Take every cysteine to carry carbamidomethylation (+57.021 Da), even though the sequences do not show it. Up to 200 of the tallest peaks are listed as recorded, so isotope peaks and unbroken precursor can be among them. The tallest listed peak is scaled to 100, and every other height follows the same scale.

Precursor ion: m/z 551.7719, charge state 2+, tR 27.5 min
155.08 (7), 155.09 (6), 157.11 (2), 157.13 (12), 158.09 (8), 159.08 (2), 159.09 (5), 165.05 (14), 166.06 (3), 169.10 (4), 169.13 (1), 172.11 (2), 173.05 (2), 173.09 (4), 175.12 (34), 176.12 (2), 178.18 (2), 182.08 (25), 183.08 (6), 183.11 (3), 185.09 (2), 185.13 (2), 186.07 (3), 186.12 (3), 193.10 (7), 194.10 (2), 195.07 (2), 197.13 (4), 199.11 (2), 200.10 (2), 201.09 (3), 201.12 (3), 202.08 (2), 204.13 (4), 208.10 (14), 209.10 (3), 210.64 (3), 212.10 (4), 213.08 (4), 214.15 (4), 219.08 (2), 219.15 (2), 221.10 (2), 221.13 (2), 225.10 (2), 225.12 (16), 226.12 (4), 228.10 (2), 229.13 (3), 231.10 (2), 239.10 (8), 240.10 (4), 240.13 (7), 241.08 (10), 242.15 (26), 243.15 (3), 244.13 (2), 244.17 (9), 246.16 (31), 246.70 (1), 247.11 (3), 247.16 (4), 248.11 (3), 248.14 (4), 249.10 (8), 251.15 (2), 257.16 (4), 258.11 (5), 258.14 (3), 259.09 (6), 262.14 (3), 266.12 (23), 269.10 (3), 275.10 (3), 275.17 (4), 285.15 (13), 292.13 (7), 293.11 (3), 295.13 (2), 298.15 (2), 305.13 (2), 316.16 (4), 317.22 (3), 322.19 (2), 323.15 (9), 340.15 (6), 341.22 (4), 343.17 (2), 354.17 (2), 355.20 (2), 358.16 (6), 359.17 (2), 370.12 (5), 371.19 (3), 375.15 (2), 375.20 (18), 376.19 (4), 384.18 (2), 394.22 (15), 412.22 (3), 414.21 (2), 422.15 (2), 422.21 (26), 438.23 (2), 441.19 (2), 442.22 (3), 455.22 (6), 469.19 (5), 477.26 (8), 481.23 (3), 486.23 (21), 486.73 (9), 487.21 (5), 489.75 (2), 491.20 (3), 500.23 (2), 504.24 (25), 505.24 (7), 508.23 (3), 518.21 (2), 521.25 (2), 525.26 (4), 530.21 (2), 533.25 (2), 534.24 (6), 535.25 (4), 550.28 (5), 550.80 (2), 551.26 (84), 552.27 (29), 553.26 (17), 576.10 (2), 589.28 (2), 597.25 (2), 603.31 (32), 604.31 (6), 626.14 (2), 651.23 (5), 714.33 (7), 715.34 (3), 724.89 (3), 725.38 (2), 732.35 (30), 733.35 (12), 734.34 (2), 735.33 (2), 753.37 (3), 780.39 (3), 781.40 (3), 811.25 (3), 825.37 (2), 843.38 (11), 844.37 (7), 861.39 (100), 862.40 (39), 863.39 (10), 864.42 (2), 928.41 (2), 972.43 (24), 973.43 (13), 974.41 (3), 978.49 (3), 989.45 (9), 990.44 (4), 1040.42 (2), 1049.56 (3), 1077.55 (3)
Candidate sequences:
1. LQEEVEEAR	0.99
Modifications: none
Formula: C45H75N13O19
Mass error: -0.9 ppm
Explained intensity: 44%
Order not shown by the fragments: none
Annotated peaks:
157.11	y1-H2O
158.09	y1-NH3
173.09	internal EA-CO
175.12	y1
176.12	y1 isotope
201.09	internal EA
214.15	a2
225.12	b2-NH3
229.13	y2-NH3
231.10	internal EE-CO
241.08	internal EE-H2O
242.15	b2
243.15	b2 isotope
246.16	y2
247.16	y2 isotope
259.09	internal EE
354.17	b3-NH3
358.16	y6-NH3++
371.19	b3
375.20	y3
486.23	y4-H2O
487.21	y4-NH3
500.23	b4
504.24	y4
603.31	y5
732.35	y6
733.35	y6 isotope
843.38	y7-H2O
844.37	y7-NH3
861.39	y7
862.40	y7 isotope
863.39	y7 2nd isotope
972.43	y8-NH3
973.43	y8-NH3 isotope
989.45	y8

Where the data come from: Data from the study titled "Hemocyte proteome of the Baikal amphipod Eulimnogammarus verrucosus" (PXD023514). Hemocyte protein extracted in Tris buffer with PMSF and protease inhibitors (with or without 0.2% SDS), TCA/acetone precipitation, trypsin digestion, ZipTip desalting, 120 min LC gradient on Q Exactive Orbitrap. Experimental condition: organism: Eulimnogammarus verrucosus; material: hemocytes. The peptides result from digestion with trypsin. The mass spectrometer used for acquisition was Q Exactive.